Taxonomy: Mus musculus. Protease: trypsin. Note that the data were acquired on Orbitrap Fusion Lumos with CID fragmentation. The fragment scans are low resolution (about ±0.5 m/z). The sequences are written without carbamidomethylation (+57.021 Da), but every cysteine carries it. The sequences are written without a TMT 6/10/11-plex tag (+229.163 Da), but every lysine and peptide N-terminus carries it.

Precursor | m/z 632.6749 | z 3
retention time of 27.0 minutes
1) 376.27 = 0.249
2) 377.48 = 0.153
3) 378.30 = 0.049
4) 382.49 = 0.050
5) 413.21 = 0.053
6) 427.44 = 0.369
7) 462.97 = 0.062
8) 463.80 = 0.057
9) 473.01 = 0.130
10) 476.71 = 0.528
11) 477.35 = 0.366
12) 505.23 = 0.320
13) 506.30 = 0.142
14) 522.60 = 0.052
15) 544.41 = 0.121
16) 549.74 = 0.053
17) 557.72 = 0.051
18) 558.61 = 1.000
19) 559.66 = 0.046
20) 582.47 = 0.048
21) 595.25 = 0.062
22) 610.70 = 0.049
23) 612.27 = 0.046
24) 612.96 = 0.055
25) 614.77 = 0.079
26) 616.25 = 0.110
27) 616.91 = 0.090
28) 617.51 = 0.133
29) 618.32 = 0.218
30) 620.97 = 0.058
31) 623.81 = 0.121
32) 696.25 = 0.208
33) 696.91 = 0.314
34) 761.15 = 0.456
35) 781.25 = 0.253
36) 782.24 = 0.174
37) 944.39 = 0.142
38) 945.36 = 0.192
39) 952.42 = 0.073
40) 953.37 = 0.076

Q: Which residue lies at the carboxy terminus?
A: Lysine (K).

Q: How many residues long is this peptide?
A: 11 residues long.

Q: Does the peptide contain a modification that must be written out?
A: None.

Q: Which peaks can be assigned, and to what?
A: 376.27 y1, 505.23 y2, 781.25 y4, 944.39 y5, 473.01 y5++, 427.44 b5++, 952.42 b6, 476.71 b6++, 558.61 b7++, 696.25 b9++, 761.15 b10++, 616.25 y3-H2O, 506.30 y2 13C

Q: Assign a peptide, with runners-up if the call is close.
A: HNLCVVYFEEK
Estimated confidence: almost certain, 99%
Not ruled out: none found

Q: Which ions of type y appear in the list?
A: y1, y2, y4 and y5.

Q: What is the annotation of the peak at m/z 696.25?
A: m/z 696.25 is b9++: the first 9 residues (HNLCVVYFE), charge 2+.

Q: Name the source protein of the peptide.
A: Protein O-mannosyl-transferase TMTC3 (Tmtc3, Q8BRH0), residues 780 to 790.